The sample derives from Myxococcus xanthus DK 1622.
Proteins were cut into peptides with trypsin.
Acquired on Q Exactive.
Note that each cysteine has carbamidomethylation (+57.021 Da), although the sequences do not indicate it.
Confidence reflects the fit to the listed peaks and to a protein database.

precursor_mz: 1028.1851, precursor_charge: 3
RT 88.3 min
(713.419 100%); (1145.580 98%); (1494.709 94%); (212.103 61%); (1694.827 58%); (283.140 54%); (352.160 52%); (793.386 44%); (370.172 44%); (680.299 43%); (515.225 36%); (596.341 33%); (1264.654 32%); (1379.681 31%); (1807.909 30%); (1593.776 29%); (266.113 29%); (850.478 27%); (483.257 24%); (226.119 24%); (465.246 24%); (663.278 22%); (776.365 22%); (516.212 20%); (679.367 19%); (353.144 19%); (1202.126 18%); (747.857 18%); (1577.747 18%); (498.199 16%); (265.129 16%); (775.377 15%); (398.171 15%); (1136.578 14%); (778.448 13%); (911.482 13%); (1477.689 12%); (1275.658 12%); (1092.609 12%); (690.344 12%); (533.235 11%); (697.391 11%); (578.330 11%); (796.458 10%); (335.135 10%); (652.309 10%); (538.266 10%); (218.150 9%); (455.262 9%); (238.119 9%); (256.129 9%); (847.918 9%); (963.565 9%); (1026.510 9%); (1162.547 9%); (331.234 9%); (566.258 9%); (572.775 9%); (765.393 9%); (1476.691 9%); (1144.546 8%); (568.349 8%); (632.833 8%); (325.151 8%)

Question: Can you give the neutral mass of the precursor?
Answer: 3081.533 Da, from (m/z − 1.00728) × 3.

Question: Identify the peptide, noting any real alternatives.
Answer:
* NPASYFLPQGSIITVN[Deamidated]DGDEIHPGEVIAK [firm]

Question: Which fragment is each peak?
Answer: 713.419 = y7, 1145.580 = y22 2+, 1494.709 = y14, 212.103 = b2, 1694.827 = y16, 283.140 = b3, 352.160 = b4-H2O, 793.386 = b7, 370.172 = b4, 680.299 = b6, 515.225 = b5-H2O, 596.341 = PQGSII internal, 1264.654 = y12, 1379.681 = y13, 1807.909 = y17, 1593.776 = y15, 266.113 = b3-NH3, 850.478 = y8, 483.257 = PQGSI internal, 226.119 = PQ internal, 663.278 = b6-NH3, 776.365 = b7-NH3, 516.212 = b5-NH3, 353.144 = b4-NH3, 1202.126 = y23 2+, 747.857 = y14 2+, 265.129 = b3-H2O, 775.377 = b7-H2O, 398.171 = SYF internal, 1136.578 = y22-H2O 2+, 1477.689 = y14-NH3, 1092.609 = y10, 690.344 = y13 2+, 533.235 = b5, 652.309 = a6, 218.150 = y2, 238.119 = PAS-H2O internal, 256.129 = PAS internal, 847.918 = y16 2+, 963.565 = y9, 1162.547 = b11, 331.234 = y3, 566.258 = PASYF internal, 765.393 = a7, 1476.691 = y14-H2O, 1144.546 = b11-H2O, 632.833 = y12 2+

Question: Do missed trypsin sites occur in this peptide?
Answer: Zero.

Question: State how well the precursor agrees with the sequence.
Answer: The calculated value is m/z 1028.1838, and the resulting error is +1.3 ppm.